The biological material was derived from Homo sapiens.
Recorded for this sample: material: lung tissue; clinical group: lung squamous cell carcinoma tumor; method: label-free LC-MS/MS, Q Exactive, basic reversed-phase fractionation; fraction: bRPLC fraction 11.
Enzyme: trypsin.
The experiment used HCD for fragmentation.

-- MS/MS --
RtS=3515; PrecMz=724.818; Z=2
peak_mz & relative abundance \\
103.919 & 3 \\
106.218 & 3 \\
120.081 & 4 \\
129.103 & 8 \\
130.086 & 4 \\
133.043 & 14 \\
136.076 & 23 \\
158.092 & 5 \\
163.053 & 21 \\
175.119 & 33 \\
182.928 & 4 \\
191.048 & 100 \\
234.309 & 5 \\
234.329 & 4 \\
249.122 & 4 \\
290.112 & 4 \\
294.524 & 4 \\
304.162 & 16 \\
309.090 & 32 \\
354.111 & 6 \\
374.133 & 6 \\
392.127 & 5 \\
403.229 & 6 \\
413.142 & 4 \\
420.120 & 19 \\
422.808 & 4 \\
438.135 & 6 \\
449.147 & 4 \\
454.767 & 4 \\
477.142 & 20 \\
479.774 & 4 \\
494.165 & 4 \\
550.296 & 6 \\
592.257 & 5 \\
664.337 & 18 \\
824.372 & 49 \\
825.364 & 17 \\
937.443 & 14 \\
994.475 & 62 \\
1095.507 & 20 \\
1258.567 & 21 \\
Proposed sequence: [Carbamyl]-M[Oxidation]YTGLC[Carbamidomethyl]NFVER (prob. 99%)
Modifications: carbamylation on the N-terminus, oxidation on M1 and carbamidomethylation on C6; Chemical formula: C61H93N17O20S2; From protein: Metalloproteinase inhibitor 3 (TIMP3, P35625); Location: 113-123; Taxon: Homo sapiens; Stretches of unproven order: none
Fragment assignments: 120.081 Imm-F | 133.043 Imm-C(cam) | 136.076 Imm-Y | 158.092 y1-NH3 | 163.053 a1 | 175.119 y1 | 191.048 b1 | 290.112 b2-CH4SO | 304.162 y2 | 354.111 b2 | 403.229 y3 | 494.165 b4-H2O | 550.296 y4 | 664.337 y5 | 824.372 y6 | 937.443 y7 | 994.475 y8 | 1095.507 y9 | 1258.567 y10